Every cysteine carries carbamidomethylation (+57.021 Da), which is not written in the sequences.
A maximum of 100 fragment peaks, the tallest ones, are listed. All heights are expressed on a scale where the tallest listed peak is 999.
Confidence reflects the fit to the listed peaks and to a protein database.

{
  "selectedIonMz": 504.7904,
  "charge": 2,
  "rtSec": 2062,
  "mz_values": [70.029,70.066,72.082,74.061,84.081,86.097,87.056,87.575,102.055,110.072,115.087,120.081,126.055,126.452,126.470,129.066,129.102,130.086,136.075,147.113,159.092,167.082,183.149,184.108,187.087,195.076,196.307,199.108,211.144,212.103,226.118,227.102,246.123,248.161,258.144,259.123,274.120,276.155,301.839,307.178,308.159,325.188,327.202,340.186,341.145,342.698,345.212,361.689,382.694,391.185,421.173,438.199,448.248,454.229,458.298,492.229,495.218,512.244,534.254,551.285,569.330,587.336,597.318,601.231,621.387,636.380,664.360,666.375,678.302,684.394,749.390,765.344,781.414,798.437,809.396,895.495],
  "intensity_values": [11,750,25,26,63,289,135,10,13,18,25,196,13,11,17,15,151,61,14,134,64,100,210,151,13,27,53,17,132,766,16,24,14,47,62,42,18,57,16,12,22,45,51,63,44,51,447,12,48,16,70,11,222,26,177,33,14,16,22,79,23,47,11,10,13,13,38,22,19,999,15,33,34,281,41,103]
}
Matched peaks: 147.113 is y1 +K, 248.161 is y2 +T, 345.212 is y3 +P, 458.298 is y4 +L, 587.336 is y5 +E, 684.394 is y6 +P, 342.698 is y6 2+, 798.437 is y7 +N, 895.495 is y8 +P, 448.248 is y8 2+, 211.144 is b2 +LP, 325.188 is b3 +N, 551.285 is b5 +PE, 129.102 is y1-H2O, 130.086 is y1-NH3, 327.202 is y3-H2O, 569.330 is y5-H2O, 781.414 is y7-NH3, 307.178 is b3-H2O, 308.159 is b3-NH3, 534.254 is b5-NH3, 183.149 is a2, 184.108 is int PN-CO, 199.108 is int PT, 212.103 is int PN, 227.102 is int PE, 340.186 is int PEL, 341.145 is int NPE, 438.199 is int PNPE, 454.229 is int NPEL, 70.066 is imm(P), 74.061 is imm(T), 84.081 is imm(K-NH3), 86.097 is imm(L/I), 87.056 is imm(N), 102.055 is imm(E)
Best match: LPNPELPTK, 0.99
Calculated mass: 1007.5651 Da; Explained intensity: 82%; Cleavages seen: 8 of 8; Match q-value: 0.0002; Protein's organism: Sordaria macrospora; Measured neutral mass: 1007.566 Da; Residues whose order the peaks leave open: none

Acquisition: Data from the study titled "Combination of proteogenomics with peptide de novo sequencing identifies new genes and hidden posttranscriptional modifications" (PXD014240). Source species: Sordaria macrospora. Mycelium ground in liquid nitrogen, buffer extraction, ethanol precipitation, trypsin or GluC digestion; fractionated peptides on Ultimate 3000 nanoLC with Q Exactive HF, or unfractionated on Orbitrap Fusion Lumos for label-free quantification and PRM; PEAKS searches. Sample conditions: strain: R19027 (wild type); genotype: wild type; genome: PRJNA391581; material: mycelium; time: 7 days; medium: BMM liquid medium; method: trypsin digestion, pH 8. The proteins were cleaved with trypsin.